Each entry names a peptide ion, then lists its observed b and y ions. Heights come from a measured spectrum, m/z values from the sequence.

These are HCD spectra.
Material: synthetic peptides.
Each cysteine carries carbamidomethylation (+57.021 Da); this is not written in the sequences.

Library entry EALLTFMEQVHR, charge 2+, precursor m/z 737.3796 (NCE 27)
[175.119,14] [y_1]
[201.087,31] [b_2]
[312.178,19] [y_2]
[314.171,55] [b_3]
[411.246,9] [y_3]
[427.255,8] [b_4]
[473.732,4] [y_7++]
[524.256,15] [y_8++]
[528.303,7] [b_5]
[539.305,12] [y_4]
[580.798,26] [y_9++]
[637.340,25] [y_10++]
[668.347,23] [y_5]
[672.858,4] [y_11++]
[675.371,2] [b_6]
[799.388,37] [y_6]
[806.412,3] [b_7]
[946.456,64] [y_7]
[1047.504,100] [y_8]
[1063.513,1] [b_9]
[1160.588,32] [y_9]
[1162.581,2] [b_10]
[1273.672,5] [y_10]
[1299.640,4] [b_11]

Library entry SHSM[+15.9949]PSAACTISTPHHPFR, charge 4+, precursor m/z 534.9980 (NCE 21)
[278.653,2] [y_4++]
[322.129,22] [b_6++]
[357.647,20] [b_7++]
[364.530,3] [y_9+++]
[393.166,45] [b_8++]
[395.709,8] [y_6++]
[398.212,8] [y_10+++]
[419.240,5] [y_3]
[446.233,8] [y_7++]
[451.556,27] [y_11+++]
[459.166,12] [b_4]
[473.181,12] [b_9++]
[475.235,19] [y_12+++]
[489.749,60] [y_8++]
[498.914,6] [y_13+++]
[523.705,9] [b_10++]
[546.291,49] [y_9++]
[556.299,4] [y_4]
[560.275,3] [y_15+++]
[580.247,3] [b_11++]
[596.815,100] [y_10++]
[643.250,4] [b_6]
[676.830,80] [y_11++]
[693.358,6] [y_5]
[712.349,39] [y_12++]
[714.288,30] [b_7]
[747.867,32] [y_13++]
[785.325,29] [b_8]
[790.411,4] [y_6]
[945.355,6] [b_9]
[978.490,3] [y_8]
[1046.403,4] [b_10]

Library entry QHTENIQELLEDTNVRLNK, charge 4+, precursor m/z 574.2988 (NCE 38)
[147.113,40] [y_1]
[261.156,23] [y_2]
[266.125,24] [b_2]
[305.633,6] [b_5++]
[367.172,7] [b_3]
[374.240,5] [y_3]
[422.754,15] [y_7++]
[480.267,19] [y_8++]
[496.215,8] [b_4]
[530.341,24] [y_4]
[544.788,44] [y_9++]
[601.330,43] [y_10++]
[610.258,100] [b_5]
[629.409,14] [y_5]
[722.394,36] [y_12++]
[723.342,34] [b_6]
[743.452,26] [y_6]
[833.389,7] [b_14++]
[844.500,56] [y_7]
[959.527,79] [y_8]
[980.443,5] [b_8]
[1088.569,66] [y_9]
[1201.654,17] [y_10]

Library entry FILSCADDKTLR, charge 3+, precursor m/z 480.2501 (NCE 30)
[175.119,7] [y_1]
[261.160,19] [b_2]
[288.203,2] [y_2]
[316.690,5] [y_5++]
[389.251,7] [y_3]
[409.722,6] [y_7++]
[489.737,41] [y_8++]
[517.346,12] [y_4]
[533.253,74] [y_9++]
[589.795,100] [y_10++]
[632.373,11] [y_5]
[646.337,9] [y_11++]
[747.400,25] [y_6]
[818.437,31] [y_7]
[978.467,15] [y_8]
[1065.499,13] [y_9]

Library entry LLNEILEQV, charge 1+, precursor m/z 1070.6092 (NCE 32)
[227.175,16] [b_2]
[246.145,8] [y_2]
[341.218,23] [b_3]
[375.187,2] [y_3]
[470.261,100] [b_4]
[488.271,2] [y_4]
[583.345,36] [b_5]
[601.356,2] [y_5]
[696.429,8] [b_6]
[825.472,5] [b_7]
[953.530,2] [b_8]